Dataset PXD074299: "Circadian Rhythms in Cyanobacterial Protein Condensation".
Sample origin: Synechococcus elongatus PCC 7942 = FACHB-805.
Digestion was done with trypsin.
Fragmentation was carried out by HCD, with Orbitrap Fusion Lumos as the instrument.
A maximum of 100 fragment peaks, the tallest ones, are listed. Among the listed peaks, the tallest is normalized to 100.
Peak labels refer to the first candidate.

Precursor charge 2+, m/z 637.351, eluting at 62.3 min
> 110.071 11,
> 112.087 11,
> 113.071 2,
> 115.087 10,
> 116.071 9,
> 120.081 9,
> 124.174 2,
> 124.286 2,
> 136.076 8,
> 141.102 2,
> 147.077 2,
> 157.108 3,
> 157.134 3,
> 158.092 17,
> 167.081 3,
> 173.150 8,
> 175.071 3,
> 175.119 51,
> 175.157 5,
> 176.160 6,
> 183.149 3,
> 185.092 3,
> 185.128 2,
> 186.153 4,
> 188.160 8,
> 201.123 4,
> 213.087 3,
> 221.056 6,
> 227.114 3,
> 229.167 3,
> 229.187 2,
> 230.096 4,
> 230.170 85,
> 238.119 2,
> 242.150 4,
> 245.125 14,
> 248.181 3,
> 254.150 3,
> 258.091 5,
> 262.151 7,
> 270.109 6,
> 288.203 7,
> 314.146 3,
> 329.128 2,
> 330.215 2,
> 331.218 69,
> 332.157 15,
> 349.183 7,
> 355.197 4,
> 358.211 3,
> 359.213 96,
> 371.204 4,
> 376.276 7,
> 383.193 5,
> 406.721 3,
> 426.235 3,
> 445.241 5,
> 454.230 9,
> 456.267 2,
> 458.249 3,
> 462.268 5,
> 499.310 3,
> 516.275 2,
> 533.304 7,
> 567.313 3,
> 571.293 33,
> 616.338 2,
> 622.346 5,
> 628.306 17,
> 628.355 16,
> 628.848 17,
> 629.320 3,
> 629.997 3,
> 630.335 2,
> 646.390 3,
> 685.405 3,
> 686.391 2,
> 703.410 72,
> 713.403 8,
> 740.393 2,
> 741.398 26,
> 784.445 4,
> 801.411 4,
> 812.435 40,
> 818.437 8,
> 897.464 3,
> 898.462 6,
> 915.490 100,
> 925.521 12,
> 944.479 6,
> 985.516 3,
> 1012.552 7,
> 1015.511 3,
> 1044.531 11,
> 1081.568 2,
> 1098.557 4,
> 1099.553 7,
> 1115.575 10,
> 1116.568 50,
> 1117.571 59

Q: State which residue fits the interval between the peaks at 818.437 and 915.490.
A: The gap is 97.053, which matches proline (P), residue mass 97.053.

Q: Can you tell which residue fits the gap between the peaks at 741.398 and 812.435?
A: The distance between the peaks is 71.037, which fits the residue mass of alanine (A), 71.037.

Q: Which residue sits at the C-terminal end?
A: Arginine, R.

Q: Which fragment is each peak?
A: [(175.119, "y1+"), (262.151, "y2+"), (349.183, "y3+"), (462.268, "y4+"), (533.304, "y5+"), (646.390, "y6+"), (703.410, "y7+"), (818.437, "y8+"), (915.490, "y9+"), (458.249, "y9++"), (359.213, "b1+"), (456.267, "b2+"), (571.293, "b3+"), (741.398, "b5+"), (812.435, "b6+"), (925.521, "b7+"), (1012.552, "b8+"), (157.108, "y1-H2O+"), (158.092, "y1-NH3+"), (245.125, "y2-NH3+"), (332.157, "y3-NH3+"), (445.241, "y4-NH3+"), (516.275, "y5-NH3+"), (685.405, "y7-H2O+"), (801.411, "y8-NH3+"), (898.462, "y9-NH3+"), (1081.568, "b9-H2O+"), (331.218, "a1+"), (713.403, "a5+"), (784.445, "a6+"), (147.077, "internal SS-CO"), (157.134, "internal LA-CO"), (175.071, "internal SS"), (185.092, "internal PD-CO"), (185.128, "internal LA"), (201.123, "internal LS"), (213.087, "internal PD"), (242.150, "internal GLA"), (270.109, "internal PDG"), (383.193, "internal PDGL"), (454.230, "internal PDGLA"), (567.313, "internal PDGLAL"), (112.087, "imm R-NH3"), (230.170, "cleaved tag")]

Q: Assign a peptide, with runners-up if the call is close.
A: [TMT6plex]-EPDGLALSSR - 99%

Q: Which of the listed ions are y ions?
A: y1, y2, y3, y4, y5, y6, y7, y8 and y9.

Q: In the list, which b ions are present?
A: b1, b2, b3, b5, b6, b7 and b8.